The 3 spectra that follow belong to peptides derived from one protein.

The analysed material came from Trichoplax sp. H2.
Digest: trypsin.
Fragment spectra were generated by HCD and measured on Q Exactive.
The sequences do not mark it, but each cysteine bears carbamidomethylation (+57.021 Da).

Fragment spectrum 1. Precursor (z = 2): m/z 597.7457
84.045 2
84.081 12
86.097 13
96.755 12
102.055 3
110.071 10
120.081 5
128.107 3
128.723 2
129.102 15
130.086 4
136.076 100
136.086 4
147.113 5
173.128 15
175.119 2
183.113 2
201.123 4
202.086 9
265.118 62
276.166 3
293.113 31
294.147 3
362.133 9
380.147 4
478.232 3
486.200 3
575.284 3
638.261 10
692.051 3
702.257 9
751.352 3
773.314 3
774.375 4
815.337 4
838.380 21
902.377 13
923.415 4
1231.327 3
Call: YESLCTM[Oxidation]M[Oxidation]K
Confidence: confident
Identified fragments: 136.08 -> Y immonium, 265.12 -> a2, 293.11 -> b2, 838.38 -> y7-CH4SO, 129.10 -> y1-H2O, 173.13 -> int(SL-CO), 86.10 -> L/I immonium, 902.38 -> y7, 84.08 -> K-NH3 immonium, 638.26 -> y5-CH4SO, 702.26 -> y5, 362.13 -> b3-H2O, 147.11 -> y1, 201.12 -> int(SL), 815.34 -> y6, 130.09 -> y1-NH3, 380.15 -> b3, 294.15 -> y2, 102.06 -> E immonium, 478.23 -> y4-CH4SO, 751.35 -> y6-CH4SO, 84.05 -> E-H2O immonium, 183.11 -> int(SL-H2O)

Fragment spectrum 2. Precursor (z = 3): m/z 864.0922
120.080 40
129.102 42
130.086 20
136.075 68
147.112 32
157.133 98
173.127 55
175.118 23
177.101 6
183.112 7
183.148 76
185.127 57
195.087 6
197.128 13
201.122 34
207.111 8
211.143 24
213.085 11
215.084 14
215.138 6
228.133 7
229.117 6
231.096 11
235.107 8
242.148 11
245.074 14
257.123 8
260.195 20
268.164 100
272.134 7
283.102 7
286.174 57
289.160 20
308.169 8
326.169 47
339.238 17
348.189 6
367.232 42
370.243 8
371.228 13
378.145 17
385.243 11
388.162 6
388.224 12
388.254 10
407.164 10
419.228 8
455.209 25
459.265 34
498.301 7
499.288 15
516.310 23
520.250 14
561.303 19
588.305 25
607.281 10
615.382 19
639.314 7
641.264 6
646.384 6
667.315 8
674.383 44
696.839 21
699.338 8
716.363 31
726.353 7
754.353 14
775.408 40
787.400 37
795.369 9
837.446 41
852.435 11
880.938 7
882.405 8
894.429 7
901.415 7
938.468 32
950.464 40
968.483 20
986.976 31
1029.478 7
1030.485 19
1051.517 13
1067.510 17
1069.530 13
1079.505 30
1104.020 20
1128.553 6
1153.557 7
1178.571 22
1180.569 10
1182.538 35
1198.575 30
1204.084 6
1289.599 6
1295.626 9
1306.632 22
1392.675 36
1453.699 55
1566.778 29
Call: KGFEVIYMTEPIDEYCVQQLK
Confidence: confident
Identified fragments: 136.08 -> Y immonium, 326.17 -> int(PID), 674.38 -> b6, 129.10 -> y1-H2O, 837.45 -> b7, 120.08 -> F immonium, 775.41 -> y6, 1392.68 -> y11, 1182.54 -> y9, 938.47 -> y7, 147.11 -> y1, 1198.58 -> b10, 455.21 -> int(EPID), 516.31 -> y4, 696.84 -> y11²⁺, 260.20 -> y2, 968.48 -> b8, 130.09 -> y1-NH3, 561.30 -> b5, 615.38 -> y5, 1067.51 -> y8, 499.29 -> y4-NH3, 371.23 -> y3-NH3, 1051.52 -> b9-H2O, 1069.53 -> b9, 388.25 -> y3, 1180.57 -> b10-H2O, 1295.63 -> b11, 370.24 -> y3-H2O, 419.23 -> b7²⁺, 498.30 -> y4-H2O, 639.31 -> b11-H2O²⁺, 646.38 -> a6, 388.16 -> int(CVQ)
Likely co-fragmented peptide: AITVFSPDGHLFQVEYAQEAVNR [z=3] - 175.12 -> y1, 185.13 -> b2, 286.17 -> b3, 289.16 -> y2, 385.24 -> b4, 459.27 -> y4, 588.31 -> y5, 716.36 -> y6, 787.40 -> y7, 950.46 -> y8, 1079.51 -> y9, 1178.57 -> y10, 1306.63 -> y11, 1453.70 -> y12, 1566.78 -> y13

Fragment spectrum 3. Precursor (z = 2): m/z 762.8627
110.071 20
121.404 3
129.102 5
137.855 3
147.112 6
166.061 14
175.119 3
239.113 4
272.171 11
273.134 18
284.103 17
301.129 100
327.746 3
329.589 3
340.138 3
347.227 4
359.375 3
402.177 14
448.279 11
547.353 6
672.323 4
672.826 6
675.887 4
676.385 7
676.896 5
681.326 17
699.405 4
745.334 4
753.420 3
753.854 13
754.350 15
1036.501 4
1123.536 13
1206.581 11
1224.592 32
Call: YHTSSTADDVTSLK
Confidence: confident
Identified fragments: 301.13 -> b2, 1224.59 -> y12, 110.07 -> H immonium, 273.13 -> a2, 681.33 -> y13²⁺, 754.35 -> prec-NH3²⁺, 402.18 -> b3, 753.85 -> prec-H2O²⁺, 1123.54 -> y11, 448.28 -> y4, 1206.58 -> y12-H2O, 147.11 -> y1, 547.35 -> y5, 672.83 -> y13-NH3²⁺, 129.10 -> y1-H2O, 672.32 -> y13-H2O²⁺, 347.23 -> y3, 1036.50 -> y10, 239.11 -> int(HT)

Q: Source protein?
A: Hsp90 (TRIADDRAFT_57068, B3S0J1, Trichoplax adhaerens).

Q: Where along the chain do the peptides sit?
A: YHTSSTADDVTSLK (457-470), KGFEVIYMTEPIDEYCVQQLK (506-526), YESLCTMMK (560-568).

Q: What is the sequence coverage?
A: The covered part amounts to 44 of 722 residues (6%).